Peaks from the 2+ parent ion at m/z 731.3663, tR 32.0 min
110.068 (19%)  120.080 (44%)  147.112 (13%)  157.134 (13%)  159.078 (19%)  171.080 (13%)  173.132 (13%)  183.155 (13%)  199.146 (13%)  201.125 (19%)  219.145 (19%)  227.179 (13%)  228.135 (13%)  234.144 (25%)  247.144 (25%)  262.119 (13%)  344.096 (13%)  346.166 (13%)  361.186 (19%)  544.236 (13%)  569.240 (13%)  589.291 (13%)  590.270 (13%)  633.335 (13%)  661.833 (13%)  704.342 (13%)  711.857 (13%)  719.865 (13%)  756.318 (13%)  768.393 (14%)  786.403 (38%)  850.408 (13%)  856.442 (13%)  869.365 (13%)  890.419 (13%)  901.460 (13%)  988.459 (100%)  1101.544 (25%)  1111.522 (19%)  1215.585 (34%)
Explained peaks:
147.112 y1
234.144 y2
786.403 y6
988.459 y8
1101.544 y9
1215.585 y10
247.144 b2
361.186 b3
768.393 y6-H2O
219.145 a2
228.135 int NI
262.119 int FN
120.080 immonium F
Peptide: VFNISDFEYLSK
Estimated confidence: 0.99
Competing matches: none
Intensity explained: 51%
Bond coverage: 6 of 11
Precursor neutral mass: 1460.718 Da
Stretches of unproven order: V1-F2, S5-D6, F7-L10

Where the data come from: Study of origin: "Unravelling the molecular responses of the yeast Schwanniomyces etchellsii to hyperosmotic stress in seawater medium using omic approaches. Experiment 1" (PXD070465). The sample: organism: Schwanniomyces etchellsii; strain: CECT 11406; material: yeast cells. Enzymatic digestion was performed using trypsin. Spectra from TripleTOF 6600+.